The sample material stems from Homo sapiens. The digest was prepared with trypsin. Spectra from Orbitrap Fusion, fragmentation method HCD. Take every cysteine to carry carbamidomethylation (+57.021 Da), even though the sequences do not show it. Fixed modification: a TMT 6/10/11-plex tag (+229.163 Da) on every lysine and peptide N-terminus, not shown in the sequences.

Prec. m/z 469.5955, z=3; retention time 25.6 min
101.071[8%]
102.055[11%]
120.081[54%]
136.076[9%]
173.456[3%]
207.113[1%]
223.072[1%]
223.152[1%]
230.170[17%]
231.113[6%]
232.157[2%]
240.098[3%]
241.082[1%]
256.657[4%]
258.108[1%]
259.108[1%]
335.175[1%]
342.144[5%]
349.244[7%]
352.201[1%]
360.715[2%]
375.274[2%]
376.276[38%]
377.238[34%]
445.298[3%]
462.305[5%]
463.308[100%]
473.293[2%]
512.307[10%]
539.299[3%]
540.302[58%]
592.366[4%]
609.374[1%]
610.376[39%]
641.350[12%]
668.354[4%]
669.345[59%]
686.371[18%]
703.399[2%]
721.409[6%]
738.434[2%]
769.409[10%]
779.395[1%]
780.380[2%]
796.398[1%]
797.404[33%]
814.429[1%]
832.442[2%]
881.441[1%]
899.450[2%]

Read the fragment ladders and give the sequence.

The neutral mass calculated from the precursor m/z 469.5955 and charge 3+ is 1405.765 Da.

y series (read from the C-terminus; start 19.018, water plus a proton):
y1 376.276: +357.258 = K(+229.16)
y2 463.308: +87.032 = S
y3 610.376: +147.068 = F
y4 738.434: +128.058 = Q
What remains between the final y ion and the whole peptide (MH+)? 668.34 = a stretch of undetermined residues

Reading from the N-terminal end, the b series starts at a proton (1.007):
b1 377.238: +376.231 = F with the terminal +229.16
b2 540.302: +163.064 = Y
b3 669.345: +129.043 = E
b4 797.404: +128.059 = Q
From the last b ion to the whole peptide (MH+, less water): 591.36 = a stretch of undetermined residues

The spectrum matches FYEQFSK, whose calculated mass is 1405.765 Da.

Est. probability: 0.99
Matched peaks:
mz,ion
101.071,Q immonium
102.055,E immonium
120.081,F immonium
136.076,Y immonium
223.152,y(2)-H2O^2
230.170,whole tag
232.157,y(2)^2
240.098,internal EQ-H2O
258.108,internal EQ
349.244,a(1)
360.715,y(4)-H2O^2
376.276,y(1)
377.238,b(1)
445.298,y(2)-H2O
463.308,y(2)
512.307,a(2)
540.302,b(2)
592.366,y(3)-H2O
610.376,y(3)
641.350,a(3)
669.345,b(3)
721.409,y(4)-NH3
738.434,y(4)
769.409,a(4)
779.395,b(4)-H2O
780.380,b(4)-NH3
797.404,b(4)